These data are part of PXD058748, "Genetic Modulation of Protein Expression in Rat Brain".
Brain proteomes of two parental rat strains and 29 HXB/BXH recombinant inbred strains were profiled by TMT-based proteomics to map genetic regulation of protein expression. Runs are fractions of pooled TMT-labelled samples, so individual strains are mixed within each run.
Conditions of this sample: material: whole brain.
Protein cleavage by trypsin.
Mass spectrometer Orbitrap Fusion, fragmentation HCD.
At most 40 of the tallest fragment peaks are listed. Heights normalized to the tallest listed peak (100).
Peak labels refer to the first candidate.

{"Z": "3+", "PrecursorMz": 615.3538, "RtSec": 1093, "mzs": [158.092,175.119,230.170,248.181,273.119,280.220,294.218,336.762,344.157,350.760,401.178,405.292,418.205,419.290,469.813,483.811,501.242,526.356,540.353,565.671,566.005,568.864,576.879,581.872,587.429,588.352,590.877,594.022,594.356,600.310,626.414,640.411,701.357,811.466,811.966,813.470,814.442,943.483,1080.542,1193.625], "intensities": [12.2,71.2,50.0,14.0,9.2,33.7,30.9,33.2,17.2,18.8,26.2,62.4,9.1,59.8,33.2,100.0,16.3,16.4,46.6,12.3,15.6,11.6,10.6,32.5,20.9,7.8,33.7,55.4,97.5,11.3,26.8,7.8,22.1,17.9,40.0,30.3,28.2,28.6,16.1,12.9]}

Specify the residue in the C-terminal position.
Arginine, i.e. R.

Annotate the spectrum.
mz,ion
175.119,y1 +R
418.205,y3 +QD
587.429,b1 +(+229.16)-K(+229.16)
294.218,b1++
350.760,b2++ +L
419.290,b3++ +H
483.811,b4++ +E
540.353,b5++ +L
590.877,b6++ +T
640.411,b7++ +V
158.092,y1-NH3
273.119,y2-NH3
401.178,y3-NH3
501.242,y4-CH4SO
600.310,y5-CH4SO
701.357,y6-CH4SO
814.442,y7-CH4SO
943.483,y8-CH4SO
1080.542,y9-CH4SO
1193.625,y10-CH4SO
581.872,b6-H2O++
594.022,parent-CH4SO+++
230.170,intact tag
594.356,parent-CH4SO+++ M+1

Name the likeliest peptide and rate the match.
(+229.16)-K(+229.16)LHELTVM(+15.99)QDR - 99%